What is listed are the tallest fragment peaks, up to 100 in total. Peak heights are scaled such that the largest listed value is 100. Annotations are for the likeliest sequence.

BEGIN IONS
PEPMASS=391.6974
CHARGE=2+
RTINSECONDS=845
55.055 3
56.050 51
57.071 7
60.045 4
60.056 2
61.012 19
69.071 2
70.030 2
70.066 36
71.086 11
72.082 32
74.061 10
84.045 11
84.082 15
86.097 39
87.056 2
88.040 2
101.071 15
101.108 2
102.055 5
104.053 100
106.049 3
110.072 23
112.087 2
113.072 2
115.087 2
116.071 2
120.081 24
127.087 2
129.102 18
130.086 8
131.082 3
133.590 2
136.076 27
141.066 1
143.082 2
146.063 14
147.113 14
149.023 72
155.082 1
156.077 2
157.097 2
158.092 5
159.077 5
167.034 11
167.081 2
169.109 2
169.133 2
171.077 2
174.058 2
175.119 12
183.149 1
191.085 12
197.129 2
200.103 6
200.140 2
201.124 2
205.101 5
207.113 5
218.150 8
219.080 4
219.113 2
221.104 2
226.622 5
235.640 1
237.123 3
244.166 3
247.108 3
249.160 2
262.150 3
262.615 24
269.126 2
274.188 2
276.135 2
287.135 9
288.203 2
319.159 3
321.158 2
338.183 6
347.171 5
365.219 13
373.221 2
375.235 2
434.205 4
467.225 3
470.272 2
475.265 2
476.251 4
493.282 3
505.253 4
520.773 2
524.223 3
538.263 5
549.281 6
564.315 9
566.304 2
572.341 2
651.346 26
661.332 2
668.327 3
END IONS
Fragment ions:
- y1, 147.113
- y2, 218.150
- y3, 365.219
- y4, 493.282
- y5, 564.315
- y6, 651.346
- b2, 219.080
- y1-H2O, 129.102
- y1-NH3, 130.086
- y2-H2O, 200.140
- y2-NH3, 201.124
- y4-H2O, 475.265
- y4-NH3, 476.251
- a2, 191.085
- int SAQ-H2O, 269.126
- int SAQ, 287.135
- int AQF, 347.171
- int SAQF, 434.205
- imm(S), 60.045
- imm(Q-NH3), 84.045
- imm(K-NH3), 84.082
- imm(Q), 101.071
- imm(K), 101.108
- imm(M), 104.053
- imm(F), 120.081
Matches:
1) MSAQFAK, 99%
PTMs: none
Chemical formula: C34H55N9O10S
Matched intensity: 36%
Bond coverage: 6 of 6
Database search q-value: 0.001
Neutral mass: 781.380 Da
Residues whose order the peaks leave open: none

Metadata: The protease here was trypsin. Tandem mass spectra were obtained by HCD.